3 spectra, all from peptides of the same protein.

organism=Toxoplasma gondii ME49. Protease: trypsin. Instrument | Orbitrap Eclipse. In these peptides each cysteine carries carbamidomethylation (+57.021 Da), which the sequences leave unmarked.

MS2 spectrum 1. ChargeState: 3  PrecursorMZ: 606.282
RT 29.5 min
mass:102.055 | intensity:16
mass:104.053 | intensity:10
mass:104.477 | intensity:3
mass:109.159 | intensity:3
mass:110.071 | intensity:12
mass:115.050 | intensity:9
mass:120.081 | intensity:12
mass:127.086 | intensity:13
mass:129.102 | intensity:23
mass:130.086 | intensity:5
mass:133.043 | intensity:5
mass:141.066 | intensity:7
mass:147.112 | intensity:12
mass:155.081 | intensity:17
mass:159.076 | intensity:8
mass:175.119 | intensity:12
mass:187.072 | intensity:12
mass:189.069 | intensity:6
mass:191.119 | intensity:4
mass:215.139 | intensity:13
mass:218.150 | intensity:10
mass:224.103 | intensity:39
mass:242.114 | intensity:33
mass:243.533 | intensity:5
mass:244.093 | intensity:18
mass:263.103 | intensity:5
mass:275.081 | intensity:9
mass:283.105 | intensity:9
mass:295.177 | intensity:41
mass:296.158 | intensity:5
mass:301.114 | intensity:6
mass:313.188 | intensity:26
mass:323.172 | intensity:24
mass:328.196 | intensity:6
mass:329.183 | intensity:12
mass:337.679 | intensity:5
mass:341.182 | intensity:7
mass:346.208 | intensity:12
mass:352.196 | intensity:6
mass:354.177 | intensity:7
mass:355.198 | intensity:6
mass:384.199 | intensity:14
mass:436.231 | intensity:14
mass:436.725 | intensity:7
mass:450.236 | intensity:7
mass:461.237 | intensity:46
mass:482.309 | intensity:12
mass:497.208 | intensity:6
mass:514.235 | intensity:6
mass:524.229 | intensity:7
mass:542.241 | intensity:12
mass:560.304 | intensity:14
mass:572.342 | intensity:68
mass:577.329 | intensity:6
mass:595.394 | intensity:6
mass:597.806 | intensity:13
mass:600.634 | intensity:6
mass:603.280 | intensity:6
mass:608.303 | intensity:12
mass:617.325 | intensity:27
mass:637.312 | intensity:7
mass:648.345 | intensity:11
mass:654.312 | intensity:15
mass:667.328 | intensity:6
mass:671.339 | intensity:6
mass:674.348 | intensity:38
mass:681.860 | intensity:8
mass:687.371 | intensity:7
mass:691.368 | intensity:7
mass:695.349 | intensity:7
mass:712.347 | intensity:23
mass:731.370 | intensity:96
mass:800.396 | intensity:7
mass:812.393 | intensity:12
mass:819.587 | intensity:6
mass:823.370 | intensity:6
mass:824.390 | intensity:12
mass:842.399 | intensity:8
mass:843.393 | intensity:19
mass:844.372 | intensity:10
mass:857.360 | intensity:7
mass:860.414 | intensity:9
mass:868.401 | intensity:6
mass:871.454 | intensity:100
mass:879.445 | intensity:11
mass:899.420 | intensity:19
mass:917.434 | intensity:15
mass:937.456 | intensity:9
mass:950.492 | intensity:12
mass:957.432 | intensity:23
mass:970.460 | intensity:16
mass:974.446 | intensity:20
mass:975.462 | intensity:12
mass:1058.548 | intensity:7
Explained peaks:
| m/z | ion |
|---|---|
| 731.370 | y(8) |
| 461.237 | y(4) |
| 674.348 | y(7) |
| 617.325 | y(6) |
| 957.432 | b(10) |
| 129.102 | y(1)-H2O |
| 712.347 | b(7) |
| 974.446 | y(11) |
| 843.393 | b(8) |
| 899.420 | y(10)-H2O |
| 244.093 | internal-GGE |
| 102.055 | imm(E) |
| 917.434 | y(10) |
| 560.304 | y(5) |
| 329.183 | y(3)-NH3 |
| 147.112 | y(1) |
| 542.241 | b(5) |
| 110.071 | imm(H) |
| 346.208 | y(3) |
| 648.345 | b(7)-CH4SO |
| 104.053 | imm(M) |
| 218.150 | y(2) |
| 860.414 | y(9) |
| 842.399 | y(9)-H2O |
| 637.312 | b(6)-H2O |
| 524.229 | b(5)-H2O |
| 328.196 | y(3)-H2O |
| 301.114 | internal-GGEG |
| 337.679 | y(7)++ |
| 130.086 | y(1)-NH3 |
Peptide candidates:
1. LGM(ox)HSLGMGGEGGGVDQAK - confident
Probably mixed in: GPSVPSDPGTVAK/2 at m/z 606.32, with b(2) 155.081, b(3) 242.114, b(4) 341.182, y(6) 572.342, y(7) 687.371, y(9) 871.454

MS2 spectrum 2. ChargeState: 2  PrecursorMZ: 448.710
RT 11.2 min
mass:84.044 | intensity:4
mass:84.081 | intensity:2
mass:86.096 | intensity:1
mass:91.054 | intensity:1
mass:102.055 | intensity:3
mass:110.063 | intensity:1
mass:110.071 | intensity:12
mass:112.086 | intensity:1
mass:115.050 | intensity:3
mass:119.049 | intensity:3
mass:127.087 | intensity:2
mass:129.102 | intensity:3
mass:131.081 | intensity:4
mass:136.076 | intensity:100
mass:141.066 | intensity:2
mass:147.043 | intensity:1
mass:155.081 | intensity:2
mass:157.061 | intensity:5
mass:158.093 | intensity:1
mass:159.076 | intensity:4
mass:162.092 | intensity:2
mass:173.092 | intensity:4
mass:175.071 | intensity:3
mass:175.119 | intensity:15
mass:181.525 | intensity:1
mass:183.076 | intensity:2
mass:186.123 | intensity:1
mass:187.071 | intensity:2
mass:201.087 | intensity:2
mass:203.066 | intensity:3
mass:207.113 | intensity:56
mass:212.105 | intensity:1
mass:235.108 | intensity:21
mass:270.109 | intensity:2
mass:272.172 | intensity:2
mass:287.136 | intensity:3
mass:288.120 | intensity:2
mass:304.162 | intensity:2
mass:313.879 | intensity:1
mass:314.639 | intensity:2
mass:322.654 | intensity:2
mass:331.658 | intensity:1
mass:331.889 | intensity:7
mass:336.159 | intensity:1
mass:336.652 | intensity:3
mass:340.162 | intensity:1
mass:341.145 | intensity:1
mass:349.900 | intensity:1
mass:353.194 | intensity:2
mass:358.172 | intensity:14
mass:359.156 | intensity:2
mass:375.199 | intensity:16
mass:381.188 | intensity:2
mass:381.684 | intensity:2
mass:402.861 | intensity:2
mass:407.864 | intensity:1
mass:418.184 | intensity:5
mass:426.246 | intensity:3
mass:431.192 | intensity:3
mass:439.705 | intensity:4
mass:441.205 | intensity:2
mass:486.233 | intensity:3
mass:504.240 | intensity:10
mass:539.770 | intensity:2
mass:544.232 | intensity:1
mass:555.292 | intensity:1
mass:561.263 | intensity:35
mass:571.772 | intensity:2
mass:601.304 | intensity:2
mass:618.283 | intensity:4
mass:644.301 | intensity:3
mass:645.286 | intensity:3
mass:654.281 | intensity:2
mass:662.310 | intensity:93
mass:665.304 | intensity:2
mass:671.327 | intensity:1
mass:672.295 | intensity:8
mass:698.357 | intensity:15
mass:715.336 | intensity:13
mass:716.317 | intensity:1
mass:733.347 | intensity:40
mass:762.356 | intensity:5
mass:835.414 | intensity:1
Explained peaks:
| m/z | ion |
|---|---|
| 136.076 | imm(Y) |
| 662.310 | y(6) |
| 207.113 | a(2) |
| 733.347 | y(7) |
| 561.263 | y(5) |
| 235.108 | b(2) |
| 375.199 | y(3) |
| 175.119 | y(1) |
| 358.172 | y(3)-NH3 |
| 715.336 | y(7)-H2O |
| 504.240 | y(4) |
| 439.705 | p-H2O++ |
| 173.092 | internal-AT |
| 84.044 | imm(E-H2O) |
| 159.076 | internal-TG |
| 131.081 | internal-TG-CO |
| 644.301 | y(6)-H2O |
| 102.055 | imm(E) |
| 645.286 | y(6)-NH3 |
| 486.233 | y(4)-H2O |
| 287.136 | y(2)-NH3 |
| 322.654 | y(6)-H2O++ |
| 304.162 | y(2) |
| 155.081 | internal-AT-H2O |
| 141.066 | internal-TG-H2O |
| 288.120 | internal-TGE |
| 187.071 | internal-GE |
| 270.109 | internal-TGE-H2O |
| 201.087 | internal-EA |
| 359.156 | internal-ATGE |
| 183.076 | internal-EA-H2O |
| 336.159 | b(3) |
| 331.658 | y(6)++ |
| 544.232 | y(5)-NH3 |
| 112.086 | imm(R-NH3) |
| 158.093 | y(1)-NH3 |
| 716.317 | y(7)-NH3 |
Peptide candidates:
1. YATGEAER - confident

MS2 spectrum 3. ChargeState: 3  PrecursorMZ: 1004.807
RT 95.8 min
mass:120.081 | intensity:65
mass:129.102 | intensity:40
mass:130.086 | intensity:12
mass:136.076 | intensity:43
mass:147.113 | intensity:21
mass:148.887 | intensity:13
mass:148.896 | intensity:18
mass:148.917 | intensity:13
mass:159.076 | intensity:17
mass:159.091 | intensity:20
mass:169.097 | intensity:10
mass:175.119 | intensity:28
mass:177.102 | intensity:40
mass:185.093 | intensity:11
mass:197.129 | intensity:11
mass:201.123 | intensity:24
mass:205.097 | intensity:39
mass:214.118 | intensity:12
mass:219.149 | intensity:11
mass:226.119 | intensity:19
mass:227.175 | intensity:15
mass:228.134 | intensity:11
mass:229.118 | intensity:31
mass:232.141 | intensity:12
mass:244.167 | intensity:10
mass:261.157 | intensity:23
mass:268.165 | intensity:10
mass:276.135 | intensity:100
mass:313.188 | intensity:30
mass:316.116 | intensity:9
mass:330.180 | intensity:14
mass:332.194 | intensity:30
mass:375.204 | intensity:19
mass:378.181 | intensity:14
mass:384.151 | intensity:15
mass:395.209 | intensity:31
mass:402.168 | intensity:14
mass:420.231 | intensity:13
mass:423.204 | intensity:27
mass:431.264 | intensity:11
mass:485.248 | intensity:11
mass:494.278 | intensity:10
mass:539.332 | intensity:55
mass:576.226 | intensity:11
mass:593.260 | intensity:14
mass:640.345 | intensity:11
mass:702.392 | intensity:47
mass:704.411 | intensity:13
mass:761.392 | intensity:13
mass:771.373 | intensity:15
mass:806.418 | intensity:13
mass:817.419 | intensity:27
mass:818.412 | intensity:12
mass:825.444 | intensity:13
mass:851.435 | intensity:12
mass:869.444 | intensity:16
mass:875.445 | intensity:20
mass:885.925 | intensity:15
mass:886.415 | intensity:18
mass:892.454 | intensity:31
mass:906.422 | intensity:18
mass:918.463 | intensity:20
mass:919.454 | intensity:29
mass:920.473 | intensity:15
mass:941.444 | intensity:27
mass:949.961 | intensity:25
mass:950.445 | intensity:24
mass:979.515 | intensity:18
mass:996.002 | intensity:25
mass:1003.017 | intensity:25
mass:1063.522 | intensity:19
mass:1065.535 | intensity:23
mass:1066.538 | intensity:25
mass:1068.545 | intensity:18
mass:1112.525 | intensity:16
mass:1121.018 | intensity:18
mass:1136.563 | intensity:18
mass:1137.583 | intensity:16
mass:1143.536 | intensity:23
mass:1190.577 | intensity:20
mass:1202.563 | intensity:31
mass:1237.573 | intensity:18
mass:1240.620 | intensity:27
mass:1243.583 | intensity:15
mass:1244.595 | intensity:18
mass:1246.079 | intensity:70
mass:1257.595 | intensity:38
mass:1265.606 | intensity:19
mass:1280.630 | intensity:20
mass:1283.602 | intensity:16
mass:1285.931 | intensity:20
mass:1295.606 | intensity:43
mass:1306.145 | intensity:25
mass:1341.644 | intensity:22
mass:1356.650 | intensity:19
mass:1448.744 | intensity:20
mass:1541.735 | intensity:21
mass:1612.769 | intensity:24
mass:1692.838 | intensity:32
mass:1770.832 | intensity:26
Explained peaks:
| m/z | ion |
|---|---|
| 276.135 | b(3) |
| 1246.079 | y(23)++ |
| 120.081 | imm(F) |
| 1295.606 | y(24)++ |
| 136.076 | imm(Y) |
| 177.102 | a(2) |
| 129.102 | y(1)-H2O |
| 205.097 | b(2) |
| 1257.595 | y(11) |
| 395.209 | a(4) |
| 1202.563 | y(22)++ |
| 332.194 | y(3) |
| 941.444 | y(18)-NH3++ |
| 423.204 | b(4) |
| 1770.832 | y(17) |
| 949.961 | y(18)++ |
| 1612.769 | y(15) |
| 261.157 | y(2) |
| 1143.536 | y(10) |
| 147.113 | y(1) |
| 1541.735 | y(14) |
| 875.445 | y(8) |
| 1063.522 | y(20)++ |
| 1356.650 | y(12) |
| 1237.573 | y(23)-NH3++ |
| 1121.018 | y(21)++ |
| 1112.525 | y(21)-NH3++ |
| 885.925 | y(17)++ |
| 771.373 | y(14)++ |
| 761.392 | y(7) |
| 130.086 | y(1)-NH3 |
| 431.264 | y(4) |
Peptide candidates:
1. GFAFVSYDNIQSAANAVNHMNGCLVANK - confident
Probably mixed in: SGDAAMVNMEPSKPMVVEAFTDYPPLGR/3 at m/z 1003.81, with y(1) 175.119, y(2) 232.141, y(5) 539.332, y(6) 702.392, y(7) 817.419, y(9) 1065.535

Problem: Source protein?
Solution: RNA recognition motif-containing protein (TGME49_268200, A0A125YJ75).

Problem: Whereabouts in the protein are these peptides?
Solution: YATGEAER (180-187), LGMHSLGMGGEGGGVDQAK (188-206), GFAFVSYDNIQSAANAVNHMNGCLVANK (450-477).

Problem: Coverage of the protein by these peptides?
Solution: 8% (55 of 648 residues).